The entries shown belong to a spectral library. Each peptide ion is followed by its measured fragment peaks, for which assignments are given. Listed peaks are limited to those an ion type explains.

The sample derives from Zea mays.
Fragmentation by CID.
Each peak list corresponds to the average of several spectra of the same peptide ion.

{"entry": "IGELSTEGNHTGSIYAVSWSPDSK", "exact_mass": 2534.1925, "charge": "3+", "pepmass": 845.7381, "mz": [300.149,413.233,446.218,533.247,570.264,642.288,689.826,698.829,719.326,730.349,780.360,806.357,815.879,839.724,865.407,903.418,905.424,908.922,967.938,976.462,1018.461,1045.483,1061.972,1118.516,1139.523,1211.547], "intensity": [23,19,34,40,14,17,18,28,39,11,27,100,36,19,34,15,48,19,14,33,20,12,51,22,21,25], "ann": ["b3","b4","y4","y5","b11^2+","b13^2+","b14-H2O^2+","b14^2+","y6","b7","b15^2+","y7","b16^2+","prec-H2O^3+","b17^2+","y17^2+","y8","b18^2+","y18^2+","y9","y19^2+","b20^2+","y20^2+","y21^2+","b11","y23^2+"]}
Chance of being right: 99%

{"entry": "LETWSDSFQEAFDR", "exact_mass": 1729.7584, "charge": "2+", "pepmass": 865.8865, "mz": [243.130,344.176,437.208,502.254,508.241,512.239,530.247,599.275,617.280,637.283,732.307,735.805,744.813,765.341,856.869,912.408,948.392,999.436,1114.473,1201.500,1387.571,1488.610], "intensity": [29,38,40,20,26,28,13,12,45,55,19,16,61,41,71,44,10,62,81,100,12,16], "ann": ["b2","b3","y3","a4","y4","b4-H2O","b4","b5-H2O","b5","y5","b6","y12-H2O^2+","y12^2+","y6","prec-H2O^2+","y7","b8-H2O","y8","y9","y10","y11","y12"]}
Chance of being right: 99%

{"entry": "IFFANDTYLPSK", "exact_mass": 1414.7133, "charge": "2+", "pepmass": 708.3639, "mz": [233.161,261.156,267.145,295.138,331.193,408.222,444.276,448.176,578.280,607.336,823.409,920.427,937.453,955.411,972.434,991.468,1008.490,1155.556,1302.620], "intensity": [42,41,14,11,86,27,31,12,20,20,34,9,75,10,12,13,94,100,17], "ann": ["a2","b2","int(FF-CO)","int(FF)","y3","b3","y4","int(FAND)","y10^2+","y5","y7","y8-NH3","y8","b8-NH3","b8","y9-NH3","y9","y10","y11"]}
Chance of being right: 99%

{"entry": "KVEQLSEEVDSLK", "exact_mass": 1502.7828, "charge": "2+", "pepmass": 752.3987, "mz": [228.167,347.226,462.250,472.235,485.266,561.312,598.350,690.365,906.424,1019.516,1244.608,1276.635,1357.673,1375.686], "intensity": [16,24,42,19,16,18,17,19,100,53,16,32,30,27], "ann": ["b2","y3","y4","b8^2+","b4","y5","b5","y6","y8","y9","b11","y11","b12","y12"]}
Chance of being right: 99%